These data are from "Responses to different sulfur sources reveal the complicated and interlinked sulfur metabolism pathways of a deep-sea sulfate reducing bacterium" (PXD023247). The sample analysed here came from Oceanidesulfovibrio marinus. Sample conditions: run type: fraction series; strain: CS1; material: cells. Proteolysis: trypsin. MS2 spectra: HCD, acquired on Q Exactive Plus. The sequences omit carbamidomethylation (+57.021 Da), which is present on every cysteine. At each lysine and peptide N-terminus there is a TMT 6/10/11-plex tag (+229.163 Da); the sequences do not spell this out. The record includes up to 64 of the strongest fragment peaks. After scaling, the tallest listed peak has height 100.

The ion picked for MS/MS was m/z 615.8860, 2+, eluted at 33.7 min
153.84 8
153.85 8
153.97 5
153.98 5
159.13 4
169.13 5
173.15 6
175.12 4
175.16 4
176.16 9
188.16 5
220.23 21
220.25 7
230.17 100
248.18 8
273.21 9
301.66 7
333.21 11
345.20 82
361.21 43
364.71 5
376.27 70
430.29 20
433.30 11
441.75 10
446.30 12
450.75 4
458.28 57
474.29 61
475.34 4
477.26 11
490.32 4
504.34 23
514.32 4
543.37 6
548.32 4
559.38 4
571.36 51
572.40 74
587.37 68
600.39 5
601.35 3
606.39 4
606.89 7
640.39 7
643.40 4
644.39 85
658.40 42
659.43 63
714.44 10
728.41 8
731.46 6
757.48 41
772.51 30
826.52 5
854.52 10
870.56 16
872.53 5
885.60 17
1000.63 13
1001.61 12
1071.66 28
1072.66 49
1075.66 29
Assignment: MIIGPGGK, 0.99
Mods: only the fixed ones
Molecular formula: C50[13C]8H101N11[15N]2O13S
Mass error: +0.2 ppm
Matched intensity: 39%
Backbone bonds with an ion: 7 of 7
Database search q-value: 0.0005
From protein: Polyribonucleotide nucleotidyltransferase (pnp, A0ABX6NLN8)
Residues: 573-580
Peaks accounted for:
- tag ion, 230.17
- a1, 333.21
- b1, 361.21
- y1, 376.27
- y2, 433.30
- a2, 446.30
- b2, 474.29
- y3, 490.32
- a3, 559.38
- b3, 587.37
- b4, 644.39
- y6, 757.48
- y7, 870.56
Another precursor seems to contribute: DIISPVK (2+, m/z 615.40): b2 458.28, y2 475.34, b3 571.36, y3 572.40, b4 658.40, y4 659.43, y5 772.51, b6 854.52, y6 885.60